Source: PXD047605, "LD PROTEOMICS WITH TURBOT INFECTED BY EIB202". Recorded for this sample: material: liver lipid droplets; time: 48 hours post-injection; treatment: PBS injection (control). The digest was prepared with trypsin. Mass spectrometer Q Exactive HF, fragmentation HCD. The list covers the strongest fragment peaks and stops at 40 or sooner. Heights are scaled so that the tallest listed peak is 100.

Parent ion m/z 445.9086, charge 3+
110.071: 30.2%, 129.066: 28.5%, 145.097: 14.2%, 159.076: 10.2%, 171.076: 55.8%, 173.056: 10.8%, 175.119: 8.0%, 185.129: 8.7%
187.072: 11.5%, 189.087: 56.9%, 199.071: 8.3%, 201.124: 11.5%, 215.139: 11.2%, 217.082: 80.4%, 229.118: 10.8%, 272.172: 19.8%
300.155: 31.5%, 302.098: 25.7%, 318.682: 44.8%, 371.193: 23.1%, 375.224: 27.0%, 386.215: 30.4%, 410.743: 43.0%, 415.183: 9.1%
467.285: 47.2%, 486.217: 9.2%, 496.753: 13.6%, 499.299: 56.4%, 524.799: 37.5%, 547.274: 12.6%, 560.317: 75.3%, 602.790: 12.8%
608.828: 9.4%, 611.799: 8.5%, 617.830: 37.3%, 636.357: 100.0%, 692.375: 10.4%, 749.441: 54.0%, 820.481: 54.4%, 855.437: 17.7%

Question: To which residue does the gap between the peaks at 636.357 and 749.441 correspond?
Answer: Difference 113.084, in line with leucine or isoleucine (L/I) (residue mass 113.084).

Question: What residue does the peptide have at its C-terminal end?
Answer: R, that is, arginine.

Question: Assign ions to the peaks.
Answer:
y(1) +R: 175.119
y(2) +P: 272.172
y(3) +N: 386.215
y(4) +I: 499.299
y(5) +H: 636.357
y(5)²⁺: 318.682
y(6) +L: 749.441
y(6)²⁺: 375.224
y(7) +A: 820.481
y(7)²⁺: 410.743
y(8)²⁺ +I: 467.285
y(9)²⁺ +D: 524.799
y(10)²⁺ +A: 560.317
y(11)²⁺ +D: 617.830
b(2) +TD: 217.082
y(11)-H2O²⁺: 608.828
b(2)-H2O: 199.071
a(2): 189.087
internal-DA-CO: 159.076
internal-IA: 185.129
internal-DA: 187.072
internal-DI-CO: 201.124
internal-DI: 229.118
internal-ADI: 300.155
internal-DAD: 302.098
internal-ADIA: 371.193
internal-DADI: 415.183
imm H: 110.071

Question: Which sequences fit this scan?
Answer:
  TDADIALHINPR | 0.90

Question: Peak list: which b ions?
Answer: b2.